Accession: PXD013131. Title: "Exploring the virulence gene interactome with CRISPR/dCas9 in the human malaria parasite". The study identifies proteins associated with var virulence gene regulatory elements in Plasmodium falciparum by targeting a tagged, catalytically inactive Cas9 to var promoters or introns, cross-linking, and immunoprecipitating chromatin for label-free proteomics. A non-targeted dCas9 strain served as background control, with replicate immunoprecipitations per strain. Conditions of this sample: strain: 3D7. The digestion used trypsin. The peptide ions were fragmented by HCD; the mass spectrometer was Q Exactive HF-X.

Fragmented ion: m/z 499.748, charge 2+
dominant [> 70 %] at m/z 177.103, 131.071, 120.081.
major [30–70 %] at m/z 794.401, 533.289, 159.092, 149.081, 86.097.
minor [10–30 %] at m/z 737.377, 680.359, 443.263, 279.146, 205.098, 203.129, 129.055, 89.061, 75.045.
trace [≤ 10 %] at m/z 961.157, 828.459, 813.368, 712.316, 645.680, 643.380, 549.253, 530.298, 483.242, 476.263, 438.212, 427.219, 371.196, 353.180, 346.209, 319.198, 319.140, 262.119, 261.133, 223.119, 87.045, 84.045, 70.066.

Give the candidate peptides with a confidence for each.
GFGGFGGMLR (secure, 99%)

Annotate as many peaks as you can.
86.097 (Imm-L/I), 120.081 (Imm-F), 177.103 (a2), 205.098 (b2), 262.119 (b3), 319.140 (b4), 476.263 (y4), 533.289 (y5), 680.359 (y6), 737.377 (y7), 794.401 (y8)

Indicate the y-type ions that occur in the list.
y4, y5, y6, y7 and y8.

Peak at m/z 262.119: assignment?
The peak at m/z 262.119 is the ion b3, which here means the first 3 residues (GFG), charge 1+.

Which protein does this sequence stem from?
Eukaryotic peptide chain release factor subunit 1 (PF3D7_0212300, O96203), residues 399 to 408.

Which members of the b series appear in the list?
b2, b3 and b4.